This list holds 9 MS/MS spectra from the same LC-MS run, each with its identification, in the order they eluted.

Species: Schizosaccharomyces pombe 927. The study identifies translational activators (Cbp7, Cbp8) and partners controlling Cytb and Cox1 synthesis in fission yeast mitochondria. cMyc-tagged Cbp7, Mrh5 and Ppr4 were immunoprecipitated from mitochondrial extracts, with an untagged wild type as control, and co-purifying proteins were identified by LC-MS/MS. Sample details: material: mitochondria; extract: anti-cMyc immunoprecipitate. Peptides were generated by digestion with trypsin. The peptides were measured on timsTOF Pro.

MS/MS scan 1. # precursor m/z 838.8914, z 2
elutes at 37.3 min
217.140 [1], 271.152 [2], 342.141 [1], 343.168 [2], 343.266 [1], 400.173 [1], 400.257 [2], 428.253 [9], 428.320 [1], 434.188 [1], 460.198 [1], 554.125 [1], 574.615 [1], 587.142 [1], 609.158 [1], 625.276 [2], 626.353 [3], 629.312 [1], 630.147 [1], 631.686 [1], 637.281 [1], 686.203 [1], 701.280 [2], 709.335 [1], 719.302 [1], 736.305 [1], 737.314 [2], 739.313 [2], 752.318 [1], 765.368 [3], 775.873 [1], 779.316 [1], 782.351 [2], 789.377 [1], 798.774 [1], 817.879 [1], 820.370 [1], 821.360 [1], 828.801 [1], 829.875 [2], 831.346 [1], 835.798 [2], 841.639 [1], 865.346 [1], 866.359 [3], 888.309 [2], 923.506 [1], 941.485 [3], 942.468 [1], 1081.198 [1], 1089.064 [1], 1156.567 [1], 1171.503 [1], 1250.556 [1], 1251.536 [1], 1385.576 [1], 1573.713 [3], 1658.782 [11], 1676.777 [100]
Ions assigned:
736.31: y7
865.35: y8
625.28: y11^2+
782.35: y14^2+
428.25: b4
626.35: b6
941.49: b8
765.37: b14^2+
460.20: y4-H2O
400.26: a4
829.88: p-H2O^2+
1676.78: p
Putative IDs:
#1 LKGEPTWEGNSSDKE | 90%
Error: -0.4 ppm | Matched intensity: 64% | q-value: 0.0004 | Species: Schizosaccharomyces pombe

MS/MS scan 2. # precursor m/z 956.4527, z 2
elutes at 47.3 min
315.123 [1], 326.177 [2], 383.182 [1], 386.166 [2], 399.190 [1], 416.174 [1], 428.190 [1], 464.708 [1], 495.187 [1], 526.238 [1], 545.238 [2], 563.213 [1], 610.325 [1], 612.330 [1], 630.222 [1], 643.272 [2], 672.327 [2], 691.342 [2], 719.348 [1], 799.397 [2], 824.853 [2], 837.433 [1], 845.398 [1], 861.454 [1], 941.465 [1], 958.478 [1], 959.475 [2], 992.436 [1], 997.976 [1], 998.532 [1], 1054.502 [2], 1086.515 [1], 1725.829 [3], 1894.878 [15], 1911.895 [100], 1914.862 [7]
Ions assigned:
610.33: y5
1054.50: y9
799.40: y14^2+
1725.83: y15
386.17: b4
643.27: b6
1086.52: b10
824.85: b15-H2O^2+
1911.90: p
Putative IDs:
#1 DAQAEQSKVESEYNSVK | 90%
Error: +2.7 ppm | Matched intensity: 69% | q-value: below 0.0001 | Species: Schizosaccharomyces pombe

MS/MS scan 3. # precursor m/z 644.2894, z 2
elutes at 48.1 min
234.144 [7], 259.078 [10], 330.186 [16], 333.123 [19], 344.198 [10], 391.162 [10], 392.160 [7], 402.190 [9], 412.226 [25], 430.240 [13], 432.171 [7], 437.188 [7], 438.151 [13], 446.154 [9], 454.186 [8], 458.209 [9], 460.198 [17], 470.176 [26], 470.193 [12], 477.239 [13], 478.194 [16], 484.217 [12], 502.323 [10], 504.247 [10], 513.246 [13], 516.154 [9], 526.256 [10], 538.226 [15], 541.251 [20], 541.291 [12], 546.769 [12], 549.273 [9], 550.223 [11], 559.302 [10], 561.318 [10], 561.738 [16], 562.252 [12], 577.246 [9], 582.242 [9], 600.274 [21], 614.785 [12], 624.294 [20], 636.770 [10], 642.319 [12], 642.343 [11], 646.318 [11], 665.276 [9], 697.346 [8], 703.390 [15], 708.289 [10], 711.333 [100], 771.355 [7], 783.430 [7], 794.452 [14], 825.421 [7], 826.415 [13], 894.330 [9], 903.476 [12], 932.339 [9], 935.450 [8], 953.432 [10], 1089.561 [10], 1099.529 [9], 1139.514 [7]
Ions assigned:
234.14: y2
477.24: y4
624.29: y5
711.33: y6
333.12: b3
577.25: b5
460.20: y4-NH3
562.25: y10-NH3^2+
446.15: b4-H2O
513.25: b5-CH4SO
391.16: int(FQD)
478.19: int(SFQD)
Putative IDs:
#1 M(ox)GQMLSFQDSK | 90%
#2 MGQM(ox)LSFQDSK | 10%
The doubt is over which residue is modified.
Error: +0.6 ppm | Matched intensity: 30% | Species: Schizosaccharomyces pombe

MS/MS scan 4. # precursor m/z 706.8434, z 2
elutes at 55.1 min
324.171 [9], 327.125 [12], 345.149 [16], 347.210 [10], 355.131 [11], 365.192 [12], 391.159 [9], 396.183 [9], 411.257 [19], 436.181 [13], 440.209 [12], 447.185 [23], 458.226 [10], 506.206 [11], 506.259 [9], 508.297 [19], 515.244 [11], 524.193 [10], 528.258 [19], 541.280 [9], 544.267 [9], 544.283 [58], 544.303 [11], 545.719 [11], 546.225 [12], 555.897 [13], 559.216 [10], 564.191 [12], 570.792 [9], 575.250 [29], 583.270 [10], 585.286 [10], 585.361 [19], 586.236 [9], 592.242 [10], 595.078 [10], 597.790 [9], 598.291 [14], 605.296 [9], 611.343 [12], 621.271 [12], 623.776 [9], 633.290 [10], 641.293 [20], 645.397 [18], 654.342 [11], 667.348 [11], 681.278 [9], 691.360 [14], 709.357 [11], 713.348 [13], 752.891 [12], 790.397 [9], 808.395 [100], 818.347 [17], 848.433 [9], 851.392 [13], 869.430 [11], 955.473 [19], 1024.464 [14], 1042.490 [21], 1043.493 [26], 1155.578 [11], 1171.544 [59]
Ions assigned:
544.28: y5
808.40: y7
955.47: y8
1042.49: y9
1171.54: y10
458.23: b4
605.30: b5
790.40: y7-H2O
396.18: y7-NH3^2+
641.29: y11-H2O^2+
440.21: b4-H2O
851.39: b7-H2O
1043.49: y9 isotope
Putative IDs:
#1 LQESFTYPNASR | 90%
Error: -0.7 ppm | Matched intensity: 36% | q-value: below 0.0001 | Species: Schizosaccharomyces pombe

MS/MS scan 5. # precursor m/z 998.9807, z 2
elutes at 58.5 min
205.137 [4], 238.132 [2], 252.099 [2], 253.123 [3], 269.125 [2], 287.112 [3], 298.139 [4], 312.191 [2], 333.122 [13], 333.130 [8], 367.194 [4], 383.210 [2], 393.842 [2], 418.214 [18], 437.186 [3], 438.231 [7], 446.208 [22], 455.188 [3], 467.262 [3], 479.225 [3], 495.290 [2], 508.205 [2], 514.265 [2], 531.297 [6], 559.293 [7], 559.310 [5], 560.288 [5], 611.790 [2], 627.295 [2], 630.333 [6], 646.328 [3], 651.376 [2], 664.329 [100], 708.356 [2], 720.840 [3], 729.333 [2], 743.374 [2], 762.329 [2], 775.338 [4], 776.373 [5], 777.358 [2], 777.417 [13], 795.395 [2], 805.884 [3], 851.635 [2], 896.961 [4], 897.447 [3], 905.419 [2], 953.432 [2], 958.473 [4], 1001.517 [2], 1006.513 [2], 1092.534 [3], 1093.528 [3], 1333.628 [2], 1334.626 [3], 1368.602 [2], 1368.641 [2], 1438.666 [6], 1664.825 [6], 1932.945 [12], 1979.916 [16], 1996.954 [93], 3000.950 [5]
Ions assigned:
367.19: y3
438.23: y4
664.33: y6
777.42: y7
1092.53: y10
1438.67: y13
776.37: y14^2+
1664.83: y15
896.96: y16^2+
333.12: b3
446.21: b4
559.29: b5
630.33: b6
777.36: b7
905.42: b8
1333.63: b12
646.33: y6-H2O
269.13: b3-CH4SO
495.29: b5-CH4SO
418.21: a4
531.30: a5
1996.95: p
298.14: int(PEA)
1093.53: y10 isotope
1334.63: b12 isotope
Putative IDs:
#1 M(ox)GQIIAM(ox)QSNNLPEAYGK | 99%
Error: +3.7 ppm | Matched intensity: 71% | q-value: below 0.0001 | Species: Schizosaccharomyces pombe

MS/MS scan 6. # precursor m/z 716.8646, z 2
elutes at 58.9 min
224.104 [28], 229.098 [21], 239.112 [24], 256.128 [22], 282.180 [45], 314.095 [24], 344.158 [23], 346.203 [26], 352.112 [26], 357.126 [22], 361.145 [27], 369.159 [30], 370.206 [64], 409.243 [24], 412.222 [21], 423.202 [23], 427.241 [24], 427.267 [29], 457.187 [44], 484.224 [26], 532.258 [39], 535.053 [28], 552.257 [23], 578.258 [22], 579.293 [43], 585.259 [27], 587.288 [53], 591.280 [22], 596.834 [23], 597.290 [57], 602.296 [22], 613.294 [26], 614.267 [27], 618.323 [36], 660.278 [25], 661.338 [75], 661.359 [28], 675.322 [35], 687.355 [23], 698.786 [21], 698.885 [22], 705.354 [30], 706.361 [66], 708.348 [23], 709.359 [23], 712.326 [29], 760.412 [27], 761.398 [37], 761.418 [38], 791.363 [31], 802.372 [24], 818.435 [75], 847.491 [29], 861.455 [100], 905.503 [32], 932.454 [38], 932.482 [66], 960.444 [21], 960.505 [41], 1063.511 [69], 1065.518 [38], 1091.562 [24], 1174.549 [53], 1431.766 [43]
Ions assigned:
618.32: y5
705.35: y6
818.44: y7
932.48: y8
1063.51: y9
532.26: y9^2+
370.21: b3
687.36: y6-H2O
1174.55: y10-NH3
587.29: y10-H2O^2+
484.22: b4-NH3
597.29: b5-H2O
708.35: p-NH3^2+
Putative IDs:
#1 IQQMNLSNELSR | 90%
Error: +0.4 ppm | Matched intensity: 28% | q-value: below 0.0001 | Species: Schizosaccharomyces pombe

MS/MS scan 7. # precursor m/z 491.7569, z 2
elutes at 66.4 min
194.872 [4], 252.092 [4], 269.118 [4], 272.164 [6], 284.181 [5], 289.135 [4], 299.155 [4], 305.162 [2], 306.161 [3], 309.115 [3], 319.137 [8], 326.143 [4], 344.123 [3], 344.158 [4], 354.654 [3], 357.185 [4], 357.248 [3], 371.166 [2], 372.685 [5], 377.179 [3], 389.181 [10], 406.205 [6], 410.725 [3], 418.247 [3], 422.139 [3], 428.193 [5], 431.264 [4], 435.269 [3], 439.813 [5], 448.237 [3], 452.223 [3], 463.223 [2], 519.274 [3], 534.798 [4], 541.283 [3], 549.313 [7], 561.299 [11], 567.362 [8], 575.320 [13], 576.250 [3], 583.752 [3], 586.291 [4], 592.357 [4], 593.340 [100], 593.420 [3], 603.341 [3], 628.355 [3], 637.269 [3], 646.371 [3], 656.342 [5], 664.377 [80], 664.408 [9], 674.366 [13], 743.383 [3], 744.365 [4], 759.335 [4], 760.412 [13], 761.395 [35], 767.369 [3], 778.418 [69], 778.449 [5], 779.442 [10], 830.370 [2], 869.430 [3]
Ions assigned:
435.27: y3
593.34: y5
664.38: y6
778.42: y7
319.14: b3
305.16: y2-NH3
418.25: y3-NH3
646.37: y6-H2O
760.41: y7-H2O
761.40: y7-NH3
344.16: int(NATG)
Putative IDs:
#1 GFNATGLFR | 99%
Error: -4.0 ppm | Matched intensity: 57% | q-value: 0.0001 | Species: Schizosaccharomyces pombe

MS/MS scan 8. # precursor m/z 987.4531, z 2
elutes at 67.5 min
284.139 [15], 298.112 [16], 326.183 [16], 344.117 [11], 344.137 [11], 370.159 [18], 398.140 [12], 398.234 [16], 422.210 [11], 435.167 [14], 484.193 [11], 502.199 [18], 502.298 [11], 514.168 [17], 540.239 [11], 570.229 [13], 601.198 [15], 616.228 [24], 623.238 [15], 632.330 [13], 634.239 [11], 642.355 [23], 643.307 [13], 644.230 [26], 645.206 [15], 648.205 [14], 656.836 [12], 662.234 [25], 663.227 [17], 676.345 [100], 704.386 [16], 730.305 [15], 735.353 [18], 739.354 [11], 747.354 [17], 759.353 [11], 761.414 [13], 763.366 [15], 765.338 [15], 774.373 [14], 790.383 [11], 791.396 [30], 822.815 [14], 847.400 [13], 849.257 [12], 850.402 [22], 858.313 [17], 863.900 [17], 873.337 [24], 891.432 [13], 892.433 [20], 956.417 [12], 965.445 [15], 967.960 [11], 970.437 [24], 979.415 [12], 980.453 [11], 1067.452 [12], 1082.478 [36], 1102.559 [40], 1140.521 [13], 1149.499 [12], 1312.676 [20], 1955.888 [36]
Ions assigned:
676.35: y5
790.38: y6
891.43: y7
1312.68: y11
656.84: y11^2+
502.20: b4
662.23: b5
873.34: b7
398.14: b3-NH3
484.19: b4-H2O
644.23: b5-H2O
645.21: b5-NH3
634.24: a5
Putative IDs:
#1 WNNSC(cam)PNPLTNPQEFR | 90%
Error: +3.4 ppm | Matched intensity: 26% | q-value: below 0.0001 | Species: Schizosaccharomyces pombe

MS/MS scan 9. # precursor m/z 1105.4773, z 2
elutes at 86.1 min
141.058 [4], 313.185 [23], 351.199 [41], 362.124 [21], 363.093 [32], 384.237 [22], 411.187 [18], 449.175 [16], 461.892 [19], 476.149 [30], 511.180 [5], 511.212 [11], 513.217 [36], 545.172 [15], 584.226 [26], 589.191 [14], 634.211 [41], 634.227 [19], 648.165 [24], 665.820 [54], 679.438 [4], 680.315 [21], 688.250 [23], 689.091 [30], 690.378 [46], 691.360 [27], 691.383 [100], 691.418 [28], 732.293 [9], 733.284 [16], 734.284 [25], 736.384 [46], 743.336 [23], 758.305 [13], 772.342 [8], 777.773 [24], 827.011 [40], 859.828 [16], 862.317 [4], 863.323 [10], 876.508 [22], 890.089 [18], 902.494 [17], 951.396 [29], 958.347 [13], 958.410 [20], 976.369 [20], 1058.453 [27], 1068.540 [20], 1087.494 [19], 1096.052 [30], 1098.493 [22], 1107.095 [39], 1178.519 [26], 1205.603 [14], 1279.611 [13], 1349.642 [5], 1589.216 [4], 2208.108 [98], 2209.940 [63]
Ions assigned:
351.20: y3
690.38: y6
363.09: b3
634.21: b6
733.28: b7
862.32: b8
976.37: b10
665.82: y12-H2O^2+
545.17: b5-H2O
958.35: b10-H2O
2209.94: p
Putative IDs:
#1 SDC(cam)EAAVEGGPC(cam)TWPEIFGK | 90%
Error: -2.5 ppm | Matched intensity: 23% | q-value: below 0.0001 | Species: Schizosaccharomyces pombe